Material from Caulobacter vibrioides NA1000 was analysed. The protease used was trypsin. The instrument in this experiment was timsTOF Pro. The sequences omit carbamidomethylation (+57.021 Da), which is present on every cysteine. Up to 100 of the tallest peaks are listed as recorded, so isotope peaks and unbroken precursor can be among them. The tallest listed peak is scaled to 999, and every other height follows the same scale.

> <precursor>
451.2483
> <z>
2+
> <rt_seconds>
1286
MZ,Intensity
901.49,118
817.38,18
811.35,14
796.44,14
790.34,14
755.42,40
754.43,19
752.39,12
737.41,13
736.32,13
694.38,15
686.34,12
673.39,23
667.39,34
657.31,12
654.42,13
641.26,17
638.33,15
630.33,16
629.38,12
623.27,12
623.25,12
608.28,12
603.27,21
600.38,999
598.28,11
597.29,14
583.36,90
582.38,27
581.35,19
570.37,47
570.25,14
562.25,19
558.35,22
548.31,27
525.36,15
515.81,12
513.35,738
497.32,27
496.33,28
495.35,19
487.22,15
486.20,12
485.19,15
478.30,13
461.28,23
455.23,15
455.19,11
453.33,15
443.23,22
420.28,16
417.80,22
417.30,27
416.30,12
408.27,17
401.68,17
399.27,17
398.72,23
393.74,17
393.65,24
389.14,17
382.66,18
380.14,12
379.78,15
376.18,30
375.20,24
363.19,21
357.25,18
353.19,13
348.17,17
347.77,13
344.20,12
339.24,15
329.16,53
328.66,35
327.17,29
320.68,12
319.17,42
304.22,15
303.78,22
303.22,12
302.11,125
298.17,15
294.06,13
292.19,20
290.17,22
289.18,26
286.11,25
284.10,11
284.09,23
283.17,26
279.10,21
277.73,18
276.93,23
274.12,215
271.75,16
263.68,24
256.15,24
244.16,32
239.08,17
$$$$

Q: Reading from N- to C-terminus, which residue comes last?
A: R = arginine.

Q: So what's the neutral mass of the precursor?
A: Subtract 1.00728 from the m/z and multiply the result by 2: 900.482 Da.

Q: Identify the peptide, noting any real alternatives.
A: DWSPLKR (confidence 98%)

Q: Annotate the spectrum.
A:
mz,ion
303.22,y2+
416.30,y3+
513.35,y4+
600.38,y5+
393.74,y6++
302.11,b2+
389.14,b3+
399.27,y3-NH3+
496.33,y4-NH3+
582.38,y5-H2O+
583.36,y5-NH3+
284.10,b2-H2O+
274.12,a2+
901.49,p+
298.17,int. SPL

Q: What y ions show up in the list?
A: y2, y3, y4, y5 and y6.

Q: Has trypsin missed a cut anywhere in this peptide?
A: 1: after K6.

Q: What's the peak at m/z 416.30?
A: Ion y3+ is the peak at m/z 416.30: the last 3 residues (LKR), charge 1+.